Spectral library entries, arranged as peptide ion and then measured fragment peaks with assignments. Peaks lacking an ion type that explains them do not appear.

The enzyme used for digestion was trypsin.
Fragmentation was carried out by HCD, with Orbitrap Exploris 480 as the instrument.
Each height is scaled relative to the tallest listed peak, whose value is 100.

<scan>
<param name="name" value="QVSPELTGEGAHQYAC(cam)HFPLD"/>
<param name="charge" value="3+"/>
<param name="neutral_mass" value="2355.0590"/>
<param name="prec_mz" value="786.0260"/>
<MZ>344.181 200.139 228.134 211.144 227.102 1021.461 110.071 1022.445 1064.978 315.167 491.249 183.148 297.156 210.123 851.869 908.415 136.076 298.136 998.443 924.408 314.135 801.344 340.187 524.235 211.107 199.108 997.941 101.071 185.092 430.192 247.129</MZ>
<int>100.0 86.8 44.5 31.9 27.7 27.1 26.5 24.3 23.1 21.6 21.2 20.3 19.9 17.2 16.3 16.1 15.2 14.2 13.8 13.3 11.8 11.0 10.9 10.8 10.4 10.0 9.9 9.3 8.2 8.0 7.9</int>
<ann>"y3" "a2" "b2" "int(PL)" "int(PE)" "y18++" "immonium H" "y8" "y19++" "b3" "y4" "int(PL-CO)" "b3-H2O" "b2-H2O" "y15++" "y16++" "immonium Y" "b3-NH3" "b18-NH3++" "b17-H2O++" "int(SPE)" "y14++" "int(PEL)" "b5-NH3" "b2-NH3" "int(PE-CO)" "b18-H2O++" "a1" "int(SP)" "y7++" "y2"</ann>
</scan>
ID confidence: very high, 99%

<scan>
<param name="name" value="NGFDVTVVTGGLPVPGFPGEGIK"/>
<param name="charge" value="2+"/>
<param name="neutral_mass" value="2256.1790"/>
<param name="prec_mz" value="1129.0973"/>
<MZ>901.475 1097.597 600.335 1425.783 1324.725 1525.850 1524.846 715.337 434.165 1267.712 716.331 616.273 832.405 1047.503 733.344 1120.584 617.264 1724.965 747.401 533.237 634.279 1210.667 516.210</MZ>
<int>100.0 60.8 43.5 35.0 23.7 23.5 20.3 18.5 17.5 13.5 13.0 12.0 9.4 9.3 9.2 8.8 8.6 8.3 7.9 7.6 6.9 6.1 6.0</int>
<ann>"y9" "y11" "y6" "y15" "y14" "y16 iso1" "y16" "b7-H2O" "b4" "y13" "b7-NH3" "b6-H2O" "b8" "b11" "b7" "p-NH3++" "b6-NH3" "y18" "y7" "b5" "b6" "y12" "b5-NH3"</ann>
</scan>
ID confidence: very high, 99%

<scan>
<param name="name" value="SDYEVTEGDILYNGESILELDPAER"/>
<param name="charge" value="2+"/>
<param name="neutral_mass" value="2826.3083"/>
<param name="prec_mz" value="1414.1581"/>
<MZ>472.251 1605.776 1442.714 587.278 1718.865 495.171 942.491 829.404 594.241 700.364 1328.669 996.380 1142.605 1109.463 2003.992 806.320 136.075 1222.553 175.119 293.112 695.288 824.329 1091.454 1831.930 366.129 677.270 1271.643 392.182 2234.075 1055.573 978.367 881.354 1204.538 467.177 1385.620 2133.042 576.230 566.247 304.161 403.146 477.161 1946.974 1367.609 408.139 863.346 1425.699 1081.466</MZ>
<int>100.0 35.9 33.1 31.3 31.3 27.8 24.3 24.1 20.8 19.2 19.1 18.6 15.2 14.8 12.8 12.2 10.3 9.4 9.1 8.9 8.5 7.6 7.2 6.9 6.6 6.1 5.6 5.6 5.5 5.2 4.9 4.6 4.6 4.2 4.1 3.7 3.5 3.4 3.1 2.8 2.7 2.6 2.5 2.4 2.3 2.3 2.1</int>
<ann>"y4" "y14" "y13" "y5" "y15" "b4" "y8" "y7" "b5" "y6" "y12" "b9" "y10" "b10" "y18" "b7-H2O" "immonium Y" "b11" "y1" "int(YE)" "b6" "b7" "b10-H2O" "y16" "b3" "b6-H2O" "y11" "int(YEV)" "y20" "y9" "b9-H2O" "b8" "b11-H2O" "a4" "b12" "y19" "b5-H2O" "a5" "y2" "int(TEGD)" "b4-H2O" "y17" "b12-H2O" "int(DYE)" "b8-H2O" "y13-NH3" "a10"</ann>
</scan>
ID confidence: very high, 99%

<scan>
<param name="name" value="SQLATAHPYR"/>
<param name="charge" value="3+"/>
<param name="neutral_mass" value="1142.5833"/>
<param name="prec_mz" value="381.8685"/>
<MZ>435.235 216.098 110.071 572.295 744.380 408.211 643.332 157.134 175.119 286.650 520.270 464.752 185.128 372.693 815.414 199.071 145.097 173.092 399.205 310.152 188.104 209.104 322.168 268.166 286.176 338.182 198.087 218.122 455.750 155.082 181.108 363.689 329.180 418.210 101.071 242.152 555.274</MZ>
<int>100.0 64.9 44.6 33.2 30.8 25.1 22.9 17.2 15.8 14.8 14.7 14.3 14.1 13.5 13.3 10.8 7.6 7.4 6.8 6.6 6.1 5.9 5.8 5.3 4.9 4.4 3.6 3.6 3.4 3.3 3.0 2.8 2.7 2.6 2.2 2.2 2.0</int>
<ann>"y3" "b2" "immonium H" "p++" "y6" "y7++" "y5" "int(LA-CO)" "y1" "y4++" "y9-NH3++" "y8++" "int(LA)" "y6++" "y7" "b2-NH3" "int(AT-CO)" "int(AT)" "y7-H2O++" "int(TAH)" "a2" "int(AH)" "y5++" "int(LAT-H2O)" "int(LAT)" "y2" "b2-H2O" "y3++" "y8-H2O++" "int(AT-H2O)" "int(AH-CO)" "y6-H2O++" "b3" "y3-NH3" "immonium Q" "int(QL)" "b6-NH3"</ann>
</scan>
ID confidence: very high, 99%